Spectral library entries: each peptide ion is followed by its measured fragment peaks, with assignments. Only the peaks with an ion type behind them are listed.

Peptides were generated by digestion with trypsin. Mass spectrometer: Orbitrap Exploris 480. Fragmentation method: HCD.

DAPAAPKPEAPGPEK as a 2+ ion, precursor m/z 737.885
m/z: 129.103 Int.: 48 [y1-H2O]
m/z: 147.114 Int.: 22 [y1]
m/z: 159.078 Int.: 23 [a2]
m/z: 187.072 Int.: 9 [b2]
m/z: 240.135 Int.: 98 [internal APA]
m/z: 284.127 Int.: 42 [b3]
m/z: 337.151 Int.: 11 [b4-H2O]
m/z: 355.163 Int.: 100 [b4]
m/z: 373.211 Int.: 36 [y3]
m/z: 381.180 Int.: 14 [internal PGPE]
m/z: 398.206 Int.: 12 [a5]
m/z: 408.191 Int.: 13 [b5-H2O]
m/z: 426.200 Int.: 50 [b5]
m/z: 430.232 Int.: 19 [y4]
m/z: 465.286 Int.: 14 [internal PAAPK]
m/z: 523.289 Int.: 16 [internal PKPEA]
m/z: 525.284 Int.: 10 [y10++]
m/z: 527.285 Int.: 85 [y5]
m/z: 560.810 Int.: 12 [y11++]
m/z: 580.309 Int.: 14 [y6-H2O]
m/z: 598.321 Int.: 31 [y6]
m/z: 644.851 Int.: 44 [y13++]
m/z: 729.377 Int.: 21 [precursor-NH3++]
m/z: 1049.569 Int.: 100 [y10]
Confidence: firm

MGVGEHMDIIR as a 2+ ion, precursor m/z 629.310
m/z: 104.054 Int.: 29 [imm. M]
m/z: 110.072 Int.: 22 [imm. H]
m/z: 175.120 Int.: 54 [y1]
m/z: 187.072 Int.: 13 [internal GE]
m/z: 189.072 Int.: 38 [b2]
m/z: 288.140 Int.: 14 [b3]
m/z: 392.715 Int.: 27 [y6++]
m/z: 401.292 Int.: 18 [y3]
m/z: 457.228 Int.: 13 [y7++]
m/z: 485.743 Int.: 61 [y8++]
m/z: 516.322 Int.: 14 [y4]
m/z: 535.277 Int.: 51 [y9++]
m/z: 563.787 Int.: 50 [y10++]
m/z: 611.258 Int.: 13 [b6]
m/z: 620.307 Int.: 17 [precursor-H2O++]
m/z: 620.809 Int.: 22 [precursor-H2O++ isotope]
m/z: 647.354 Int.: 49 [y5]
m/z: 784.410 Int.: 66 [y6]
m/z: 857.324 Int.: 14 [b8]
m/z: 970.478 Int.: 100 [y8]
m/z: 1126.574 Int.: 22 [y10]
Confidence: firm